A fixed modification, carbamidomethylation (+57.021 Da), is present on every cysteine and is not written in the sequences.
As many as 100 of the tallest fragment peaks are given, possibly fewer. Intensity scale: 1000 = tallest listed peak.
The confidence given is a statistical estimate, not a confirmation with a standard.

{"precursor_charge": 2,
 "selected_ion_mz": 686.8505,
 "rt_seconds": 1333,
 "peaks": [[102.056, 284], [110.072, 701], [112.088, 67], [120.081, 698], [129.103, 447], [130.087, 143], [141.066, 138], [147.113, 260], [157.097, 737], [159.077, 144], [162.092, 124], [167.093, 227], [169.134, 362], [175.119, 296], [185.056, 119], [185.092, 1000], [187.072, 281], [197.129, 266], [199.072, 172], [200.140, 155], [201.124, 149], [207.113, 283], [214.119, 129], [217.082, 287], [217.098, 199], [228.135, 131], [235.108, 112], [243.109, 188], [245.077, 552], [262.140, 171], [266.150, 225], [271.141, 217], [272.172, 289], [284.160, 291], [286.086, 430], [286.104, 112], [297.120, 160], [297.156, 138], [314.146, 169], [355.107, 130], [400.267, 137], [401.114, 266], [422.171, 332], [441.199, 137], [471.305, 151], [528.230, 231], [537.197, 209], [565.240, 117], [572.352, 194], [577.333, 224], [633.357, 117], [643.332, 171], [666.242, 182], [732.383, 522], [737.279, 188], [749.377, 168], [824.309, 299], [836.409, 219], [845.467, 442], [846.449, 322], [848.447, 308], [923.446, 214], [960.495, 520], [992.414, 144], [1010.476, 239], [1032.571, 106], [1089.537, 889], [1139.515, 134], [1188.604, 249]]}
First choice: SPVEDICTAKPR - 0.99
PTMs: only the fixed ones
Chemical formula: C57H97N17O20S
Precursor error: +3.5 ppm
Matched intensity: 37%
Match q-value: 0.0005
Peptide ends: one end was not made by the enzyme
Labelled peaks: imm. E = 102.056, imm. R-NH3 = 112.088, a2 = 157.097, y1 = 175.119, b2 = 185.092, b3-H2O = 266.150, y2 = 272.172, b3 = 284.160, y3 = 400.267, int. PVED = 441.199, y4 = 471.305, b5 = 528.230, y5 = 572.352, y11^2+ = 643.332, y6 = 732.383, y7 = 845.467, y8 = 960.495, y9 = 1089.537, y10 = 1188.604

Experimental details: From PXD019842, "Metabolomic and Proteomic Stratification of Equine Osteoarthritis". Taxon: Equus caballus. Conditions of this sample: material: synovial fluid; extract: native (no depletion). Enzyme: trypsin. Acquired on Q Exactive.